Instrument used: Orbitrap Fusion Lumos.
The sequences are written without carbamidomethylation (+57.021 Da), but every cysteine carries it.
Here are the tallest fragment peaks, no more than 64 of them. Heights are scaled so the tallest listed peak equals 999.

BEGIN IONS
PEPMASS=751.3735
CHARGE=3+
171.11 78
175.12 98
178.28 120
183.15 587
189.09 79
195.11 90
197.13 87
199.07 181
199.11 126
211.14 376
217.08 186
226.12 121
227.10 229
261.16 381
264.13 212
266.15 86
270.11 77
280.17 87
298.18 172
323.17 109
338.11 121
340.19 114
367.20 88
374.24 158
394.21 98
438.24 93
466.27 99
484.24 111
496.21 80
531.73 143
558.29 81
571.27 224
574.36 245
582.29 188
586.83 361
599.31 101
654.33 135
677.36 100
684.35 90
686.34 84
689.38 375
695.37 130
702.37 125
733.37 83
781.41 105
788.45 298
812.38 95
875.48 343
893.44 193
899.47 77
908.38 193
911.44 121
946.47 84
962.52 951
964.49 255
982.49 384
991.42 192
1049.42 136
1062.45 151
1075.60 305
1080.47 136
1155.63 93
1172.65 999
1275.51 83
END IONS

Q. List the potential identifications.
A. VAS(+79.97)PGSTIDTAPLSSVDSLINK
How sure: fairly confident
Also possible: none found

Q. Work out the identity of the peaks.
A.
261.16: y2
374.24: y3
574.36: y5
689.38: y6
788.45: y7
875.48: y8
962.52: y9
1075.60: y10
1172.65: y11
586.83: y11++
171.11: b2
338.11: b3
908.38: b9
1080.47: b11
1155.63: y11-NH3
394.21: b5-H3PO4
582.29: b7-H3PO4
695.37: b8-H3PO4
911.44: b10-H3PO4
991.42: b10-H2O
982.49: b11-H3PO4
1062.45: b11-H2O
183.15: internal-PL-CO
189.09: internal-ST
199.07: internal-DT-H2O
211.14: internal-PL
217.08: internal-DT
280.17: internal-PLS-H2O
298.18: internal-PLS
571.27: internal-PGSTID
599.31: internal-PLSSVD

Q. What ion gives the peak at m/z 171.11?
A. m/z 171.11 is b2: the first 2 residues (VA), charge 1+.

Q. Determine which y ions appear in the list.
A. y2, y3, y5, y6, y7, y8, y9, y10 and y11.